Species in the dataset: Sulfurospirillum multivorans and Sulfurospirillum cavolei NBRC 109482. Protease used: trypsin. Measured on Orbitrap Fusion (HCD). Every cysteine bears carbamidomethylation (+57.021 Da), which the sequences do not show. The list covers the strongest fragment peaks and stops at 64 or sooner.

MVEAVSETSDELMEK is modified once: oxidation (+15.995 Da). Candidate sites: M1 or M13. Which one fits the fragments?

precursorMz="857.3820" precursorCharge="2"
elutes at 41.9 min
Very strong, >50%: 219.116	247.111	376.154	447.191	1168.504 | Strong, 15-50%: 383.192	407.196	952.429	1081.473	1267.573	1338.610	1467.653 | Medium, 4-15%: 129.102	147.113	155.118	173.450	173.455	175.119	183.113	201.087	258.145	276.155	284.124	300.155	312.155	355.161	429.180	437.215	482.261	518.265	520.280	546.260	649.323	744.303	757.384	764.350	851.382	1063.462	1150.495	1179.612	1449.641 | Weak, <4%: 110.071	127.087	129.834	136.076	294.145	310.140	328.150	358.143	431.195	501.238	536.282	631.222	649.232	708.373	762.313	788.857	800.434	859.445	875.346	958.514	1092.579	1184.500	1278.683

M1, not M13, is consistent with b3 at 376.154, b4 at 447.191 and y10 at 1168.504. The site is M1: M(+15.99)VEAVSETSDELMEK.

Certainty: firm
Assignments: 1168.504 y10 | 219.116 a2 | 447.191 b4 | 376.154 b3 | 247.111 b2 | 1267.573 y11 | 1338.610 y12 | 1467.653 y13 | 952.429 y8 | 383.192 b4-CH4SO | 1081.473 y9 | 407.196 y3 | 851.382 y7 | 520.280 y4 | 546.260 b5 | 649.323 y5 | 312.155 b3-CH4SO | 518.265 a5 | 183.113 b2-CH4SO | 258.145 y2-H2O | 482.261 b5-CH4SO | 276.155 y2 | 429.180 b4-H2O | 147.113 y1 | 201.087 internal-EA | 1449.641 y13-H2O | 764.350 y6 | 129.102 y1-H2O | 1150.495 y10-H2O | 1063.462 y9-H2O | 358.143 b3-H2O
Probable second peptide in the scan: DALHVSHVVPLGDAER [z=2] - 175.119 y1 | 300.155 b3 | 437.215 b4 | 536.282 b5 | 757.384 y7 | 859.445 b8 | 958.514 b9 | 1092.579 y10 | 1179.612 y11 | 1278.683 y12